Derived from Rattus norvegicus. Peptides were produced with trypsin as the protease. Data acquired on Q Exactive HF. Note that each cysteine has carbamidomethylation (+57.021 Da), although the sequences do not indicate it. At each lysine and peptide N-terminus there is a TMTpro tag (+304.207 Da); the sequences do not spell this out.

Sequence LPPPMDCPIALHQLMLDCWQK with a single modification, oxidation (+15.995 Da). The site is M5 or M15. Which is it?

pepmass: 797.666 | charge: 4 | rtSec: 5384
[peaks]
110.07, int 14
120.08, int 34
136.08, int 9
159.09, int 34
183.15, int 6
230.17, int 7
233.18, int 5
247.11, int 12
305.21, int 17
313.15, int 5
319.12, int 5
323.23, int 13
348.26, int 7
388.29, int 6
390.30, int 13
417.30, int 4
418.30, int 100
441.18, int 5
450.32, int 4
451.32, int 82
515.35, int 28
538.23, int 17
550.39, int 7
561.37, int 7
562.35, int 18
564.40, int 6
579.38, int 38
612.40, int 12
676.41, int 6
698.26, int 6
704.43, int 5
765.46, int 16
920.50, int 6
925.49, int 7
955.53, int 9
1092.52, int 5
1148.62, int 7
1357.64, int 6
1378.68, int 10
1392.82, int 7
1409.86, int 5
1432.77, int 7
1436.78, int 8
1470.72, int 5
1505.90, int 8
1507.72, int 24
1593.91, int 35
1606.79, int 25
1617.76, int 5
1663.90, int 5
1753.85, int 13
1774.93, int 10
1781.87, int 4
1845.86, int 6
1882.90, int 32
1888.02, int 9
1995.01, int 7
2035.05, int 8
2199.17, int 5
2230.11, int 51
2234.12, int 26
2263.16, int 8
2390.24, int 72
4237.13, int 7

The assignment to M15 agrees with b6 at 955.53, b13 at 1774.93 and b14 at 1888.02, while the assignment to M5 does not. M15 carries the modification: LPPPMDCPIALHQLM[Oxidation]LDCWQK.

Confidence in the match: 99%
Fragment matches:
- 418.30: b1
- 451.32: y1
- 579.38: y2
- 159.09: Imm-W
- 515.35: b2
- 562.35: y2-17
- 305.21: intact tag
- 538.23: int PPPMD
- 765.46: y3
- 110.07: Imm-H
- 390.30: a1
- 612.40: b3
- 1774.93: b13
- 955.53: b6
- 1888.02: b14
- 2263.16: b17
- 2035.05: b15
- 561.37: y2-18
- 925.49: y4
- 698.26: int PPPMDC
- 441.18: int PPMD
- 2199.17: b17-64